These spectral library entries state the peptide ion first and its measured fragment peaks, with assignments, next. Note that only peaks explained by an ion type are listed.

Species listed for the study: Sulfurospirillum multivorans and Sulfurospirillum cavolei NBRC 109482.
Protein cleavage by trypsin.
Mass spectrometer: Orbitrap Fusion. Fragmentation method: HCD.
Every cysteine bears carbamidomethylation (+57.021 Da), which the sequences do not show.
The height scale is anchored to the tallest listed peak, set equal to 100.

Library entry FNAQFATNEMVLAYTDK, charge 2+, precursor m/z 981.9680
120.081	73	immonium F
129.102	27	y1-H2O
130.086	8	y1-NH3
136.076	33	immonium Y
147.113	22	y1
186.087	10	int. NA
200.103	27	int. AQ
245.092	15	b2-NH3
262.118	100	b2
262.139	17	y2
276.134	10	int. QF
314.146	18	int. NAQ
316.129	9	b3-NH3
333.155	71	b3
347.171	17	int. AQF
363.187	43	y3
444.188	23	b4-NH3
461.214	29	b4
526.251	56	y4
591.256	17	b5-NH3
597.289	58	y5
608.284	13	b5
662.293	10	b6-NH3
710.373	63	y6
806.887	13	y14-H2O++
809.441	27	y7
940.483	33	y8
1069.524	21	y9
1183.567	36	y10
1284.615	65	y11
1355.652	74	y12
1502.721	53	y13
Posterior probability: 0.99

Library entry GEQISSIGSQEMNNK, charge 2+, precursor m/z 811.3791
129.102	7	y1-H2O
147.113	4	y1
159.076	15	a2
187.071	40	b2
261.156	12	y2
287.135	6	a3
297.119	7	b3-H2O
311.171	4	int. QIS-H2O
315.130	100	b3
329.182	5	int. QIS
358.172	4	y3-NH3
375.199	22	y3
400.219	10	a4
402.162	9	int. GSQE
428.214	11	b4
497.235	4	b5-H2O
506.239	13	y4
515.246	8	b5
584.268	6	b6-H2O
602.279	6	b6
635.282	9	y5
850.373	8	y7
907.394	36	y8
1020.479	9	y9
1107.513	8	y10
1194.542	14	y11
Posterior probability: 0.99

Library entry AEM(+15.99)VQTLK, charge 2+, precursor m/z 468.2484
102.055	11	immonium E
129.102	31	y1-H2O
130.086	21	y1-NH3
147.113	41	y1
173.092	100	a2
201.087	56	b2
260.197	17	y2
329.182	6	int. VQT
348.122	22	b3
361.245	40	y3
375.169	8	int. M(+15.99)VQ
436.248	20	p-CH4SO++
471.293	12	y4-H2O
472.276	16	y4-NH3
476.217	7	int. M(+15.99)VQT
489.303	30	y4
588.372	61	y5
671.409	55	y6-CH4SO
735.408	63	y6
800.452	6	y7-CH4SO
864.452	6	y7
Posterior probability: 0.99

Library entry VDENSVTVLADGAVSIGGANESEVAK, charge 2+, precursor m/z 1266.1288
129.102	9	y1-H2O
147.113	8	y1
201.123	5	y2-NH3
218.150	10	y2
244.092	5	int. EN
245.076	6	int. DE
317.219	10	y3
344.145	5	b3
359.119	9	int. DEN
458.188	11	b4
527.210	26	b5-H2O
533.293	14	y5
545.221	20	b5
616.294	5	a6
626.279	18	b6-H2O
644.290	11	b6
727.326	32	b7-H2O
745.337	11	b7
776.380	11	y7
816.410	6	a8
826.395	18	b8-H2O
844.405	16	b8
847.416	7	y8
904.438	25	y9
939.480	13	b9-H2O
944.434	5	y10-NH3
957.489	9	b9
961.459	100	y10
1074.543	22	y11
1161.575	75	y12
1260.644	31	y13
1331.680	9	y14
1388.703	34	y15
1503.729	32	y16
1574.765	37	y17
1687.849	33	y18
1786.922	6	y19
1887.966	9	y20
Posterior probability: 0.99

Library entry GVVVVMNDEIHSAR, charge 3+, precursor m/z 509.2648
129.102	100	a2
157.097	55	b2
171.149	100	int. VV-CO
175.119	13	y1
199.144	72	int. VV
203.121	40	int. VM-CO
231.116	13	int. VM
246.091	10	int. MN
246.156	8	y2
256.166	75	b3
298.213	10	int. VVV
327.239	8	a4
333.188	39	y3
355.234	19	b4
358.161	9	int. DEI
359.120	10	int. NDE
361.118	9	int. MND
470.248	65	y4
471.226	39	y8++
490.161	8	int. MNDE
528.233	11	y9-NH3++
536.747	79	y9++
583.332	33	y5
586.281	59	y10++
635.815	14	y11++
712.375	29	y6
827.403	39	y7
924.419	8	y8-NH3
941.445	79	y8
1072.486	56	y9
1171.555	13	y10
Posterior probability: 0.99

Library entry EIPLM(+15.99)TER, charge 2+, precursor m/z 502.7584
158.093	8	y1-NH3
175.119	8	y1
215.139	63	a2
243.134	6	b2
349.696	22	y6-CH4SO++
381.695	100	y6++
405.210	9	y3
488.247	13	y4-CH4SO
552.246	26	y4
601.332	9	y5-CH4SO
665.331	20	y5
698.385	42	y6-CH4SO
762.384	49	y6
Posterior probability: 0.99